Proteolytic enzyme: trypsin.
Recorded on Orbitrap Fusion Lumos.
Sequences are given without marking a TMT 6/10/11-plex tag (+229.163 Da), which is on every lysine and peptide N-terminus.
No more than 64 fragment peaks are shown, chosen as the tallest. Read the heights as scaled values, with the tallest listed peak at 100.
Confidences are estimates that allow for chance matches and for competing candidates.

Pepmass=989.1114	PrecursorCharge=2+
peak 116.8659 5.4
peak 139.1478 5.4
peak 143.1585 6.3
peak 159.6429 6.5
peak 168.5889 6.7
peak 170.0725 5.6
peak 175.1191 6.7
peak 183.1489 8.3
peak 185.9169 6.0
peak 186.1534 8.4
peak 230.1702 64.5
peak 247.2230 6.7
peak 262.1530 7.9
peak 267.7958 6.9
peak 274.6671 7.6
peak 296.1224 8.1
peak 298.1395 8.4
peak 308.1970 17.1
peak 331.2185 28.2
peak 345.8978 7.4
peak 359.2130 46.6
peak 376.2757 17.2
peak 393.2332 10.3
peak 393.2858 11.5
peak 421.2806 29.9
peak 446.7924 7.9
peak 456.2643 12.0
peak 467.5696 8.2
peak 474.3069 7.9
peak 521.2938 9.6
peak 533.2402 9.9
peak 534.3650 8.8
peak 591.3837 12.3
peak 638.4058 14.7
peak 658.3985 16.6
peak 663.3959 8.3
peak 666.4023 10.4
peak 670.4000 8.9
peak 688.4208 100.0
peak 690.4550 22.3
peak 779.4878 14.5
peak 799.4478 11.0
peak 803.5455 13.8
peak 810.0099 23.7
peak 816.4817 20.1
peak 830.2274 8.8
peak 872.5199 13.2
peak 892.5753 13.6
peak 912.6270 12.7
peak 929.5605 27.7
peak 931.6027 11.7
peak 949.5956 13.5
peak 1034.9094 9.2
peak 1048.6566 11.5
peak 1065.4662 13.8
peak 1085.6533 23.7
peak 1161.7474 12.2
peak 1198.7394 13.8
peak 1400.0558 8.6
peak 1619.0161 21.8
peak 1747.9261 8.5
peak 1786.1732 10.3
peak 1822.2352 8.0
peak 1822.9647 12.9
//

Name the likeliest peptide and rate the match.
EPPLLLGVLQPNTK
Confidence: 99%

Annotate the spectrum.
376.28 = y(1), 688.42 = y(4), 816.48 = y(5), 929.56 = y(6), 1085.65 = y(8), 1198.74 = y(9), 1619.02 = y(13), 810.01 = y(13)++, 359.21 = b(1), 456.26 = b(2), 666.40 = b(4), 779.49 = b(5), 892.58 = b(6), 949.60 = b(7), 1048.66 = b(8), 1161.75 = b(9), 799.45 = y(5)-NH3, 331.22 = a(1), 638.41 = a(4), 308.20 = internal PPL, 421.28 = internal PPLL, 534.37 = internal PPLLL, 591.38 = internal PPLLLG, 230.17 = whole tag

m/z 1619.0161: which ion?
m/z 1619.0161 is y(13): the last 13 residues (PPLLLGVLQPNTK), charge 1+.